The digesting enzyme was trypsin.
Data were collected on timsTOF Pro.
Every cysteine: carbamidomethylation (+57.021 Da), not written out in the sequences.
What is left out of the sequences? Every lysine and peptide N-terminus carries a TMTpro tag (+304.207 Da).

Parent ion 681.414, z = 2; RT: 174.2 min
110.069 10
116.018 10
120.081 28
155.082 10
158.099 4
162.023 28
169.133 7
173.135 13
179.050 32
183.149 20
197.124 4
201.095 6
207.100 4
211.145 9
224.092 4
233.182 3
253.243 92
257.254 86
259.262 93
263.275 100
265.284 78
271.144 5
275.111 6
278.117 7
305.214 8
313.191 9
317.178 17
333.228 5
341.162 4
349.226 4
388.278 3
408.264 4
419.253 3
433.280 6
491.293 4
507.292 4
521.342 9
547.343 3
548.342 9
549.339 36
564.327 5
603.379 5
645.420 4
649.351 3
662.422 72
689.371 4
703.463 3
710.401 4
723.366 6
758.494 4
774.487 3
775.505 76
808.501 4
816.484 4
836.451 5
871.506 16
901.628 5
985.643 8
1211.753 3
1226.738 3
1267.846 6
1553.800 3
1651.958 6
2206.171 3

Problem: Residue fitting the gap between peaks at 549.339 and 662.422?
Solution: Gap of 113.083 observed, consistent with residue mass 113.084 for leucine or isoleucine (L/I).

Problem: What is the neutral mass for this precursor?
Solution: It is 1360.813 Da, since (m/z − 1.00728) × 2 gives that value.

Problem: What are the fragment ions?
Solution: 179.050 -> y1, 278.117 -> y2, 549.339 -> b2, 662.422 -> b3, 775.505 -> b4, 985.643 -> b6, 408.264 -> a1, 521.342 -> a2, 305.214 -> intact tag

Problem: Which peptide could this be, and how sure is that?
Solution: MIILPLVVC
Posterior probability: 99%

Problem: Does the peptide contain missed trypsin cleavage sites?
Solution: None were missed.